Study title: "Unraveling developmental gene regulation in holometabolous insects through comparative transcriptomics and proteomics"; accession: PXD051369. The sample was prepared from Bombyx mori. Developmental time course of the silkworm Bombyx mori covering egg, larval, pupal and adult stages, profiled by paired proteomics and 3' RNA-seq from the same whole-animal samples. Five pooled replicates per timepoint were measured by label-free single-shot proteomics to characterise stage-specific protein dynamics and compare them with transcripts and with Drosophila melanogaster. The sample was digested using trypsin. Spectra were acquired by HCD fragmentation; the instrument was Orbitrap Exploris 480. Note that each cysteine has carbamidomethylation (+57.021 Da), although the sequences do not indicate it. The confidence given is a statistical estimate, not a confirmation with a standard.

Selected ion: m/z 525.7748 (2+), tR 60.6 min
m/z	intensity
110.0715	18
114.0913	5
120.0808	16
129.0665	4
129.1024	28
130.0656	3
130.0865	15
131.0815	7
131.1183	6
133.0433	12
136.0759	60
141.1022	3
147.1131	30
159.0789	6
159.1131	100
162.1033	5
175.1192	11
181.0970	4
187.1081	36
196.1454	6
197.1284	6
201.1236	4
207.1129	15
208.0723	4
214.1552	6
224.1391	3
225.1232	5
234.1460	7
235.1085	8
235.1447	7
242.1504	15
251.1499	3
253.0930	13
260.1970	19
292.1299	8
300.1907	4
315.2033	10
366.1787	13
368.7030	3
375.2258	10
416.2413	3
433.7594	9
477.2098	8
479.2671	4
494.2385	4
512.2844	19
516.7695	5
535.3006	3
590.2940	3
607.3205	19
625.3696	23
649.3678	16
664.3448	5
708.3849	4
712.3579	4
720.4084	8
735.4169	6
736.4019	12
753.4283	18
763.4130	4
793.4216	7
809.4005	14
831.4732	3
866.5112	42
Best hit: QLCPTLYR, 0.90
Modified residues: only the fixed ones | Elemental formula: C46H75N13O13S | Monoisotopic mass: 1049.5328 Da | Error: +2.1 ppm | Bonds covered: 3 of 7 | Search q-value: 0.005 | Source protein: Nuclear pore complex protein Nup154 (A0A8R2LXZ4) | Organism: Bombyx mori | Observed mass: 1049.535 Da
Annotated peaks:
136.08  imm. Y
649.37  y5
242.15  b2
809.40  y6
133.04  imm. C(cam)
175.12  y1
214.16  a2
225.12  b2-NH3
516.77  precursor-H2O++
224.14  b2-H2O